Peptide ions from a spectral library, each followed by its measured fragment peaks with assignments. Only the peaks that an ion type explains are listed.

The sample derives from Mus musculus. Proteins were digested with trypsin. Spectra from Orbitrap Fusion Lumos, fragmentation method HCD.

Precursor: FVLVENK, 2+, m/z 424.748
120.081 100 "imm F", 129.102 22 "y1-H2O", 130.086 4 "y1-NH3", 147.113 10 "y1", 185.165 19 "int(VL-CO)", 201.123 3 "int(VE-CO)", 213.160 17 "int(VL)", 219.150 78 "a2", 229.119 5 "int(VE)", 243.145 3 "y2-H2O"
244.130 7 "y2-NH3", 247.145 17 "b2", 261.156 36 "y2", 342.203 5 "int(LVE)", 343.163 3 "int(VEN)", 372.189 28 "y3-H2O", 390.200 21 "y3", 456.245 2 "int(LVEN)", 472.245 2 "y4-NH3", 489.268 22 "y4"
585.327 3 "y5-NH3", 602.352 43 "y5", 701.420 7 "y6"
Match confidence: near certain

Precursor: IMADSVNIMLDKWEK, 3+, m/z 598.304
129.102 9 "y1-H2O", 130.086 5 "y1-NH3", 147.112 11 "y1", 187.071 8 "int(AD)", 200.139 6 "int(NI-CO)", 214.119 4 "int(VN)", 217.137 100 "a2", 228.134 5 "int(NI)", 244.130 4 "int(DK)", 245.132 24 "b2"
256.093 14 "int(ADS-H2O)", 258.145 6 "y2-H2O", 274.104 20 "int(ADS)", 276.156 8 "y2", 301.151 7 "int(SVN)", 318.113 9 "int(MAD)", 359.176 5 "int(NIM)", 373.173 5 "int(ADSV)", 405.145 7 "int(MADS)", 416.179 6 "int(DSVN)"
462.236 18 "y3", 588.810 11 "y9^2", 590.330 24 "y4", 638.339 9 "y10^2", 681.860 18 "y11^2", 705.358 22 "y5", 731.341 10 "b7", 739.374 16 "y12^2", 766.382 5 "y13-NH3^2", 774.891 48 "y13^2"
818.442 34 "y6", 840.412 25 "y14^2", 949.480 81 "y7", 1062.563 33 "y8", 1159.579 12 "y9-NH3", 1176.606 63 "y9", 1275.671 7 "y10", 1362.698 7 "y11", 1477.724 5 "y12"
Match confidence: near certain

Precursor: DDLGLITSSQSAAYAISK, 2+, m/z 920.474
129.102 20 "y1-H2O", 136.075 19 "imm Y", 147.113 12 "y1", 231.063 13 "b2", 234.145 36 "y2", 284.197 14 "int(LGL)", 344.148 23 "b3", 347.232 15 "y3", 383.159 13 "b4-H2O", 401.169 100 "b4"
418.269 23 "y4", 486.257 33 "a5", 496.239 10 "b5-H2O", 514.251 50 "b5", 581.330 26 "y5", 652.362 15 "y6", 810.435 14 "y8", 1025.535 11 "y10", 1112.546 22 "y11", 1113.554 24 "y11 13C"
1213.613 35 "y12"
Match confidence: near certain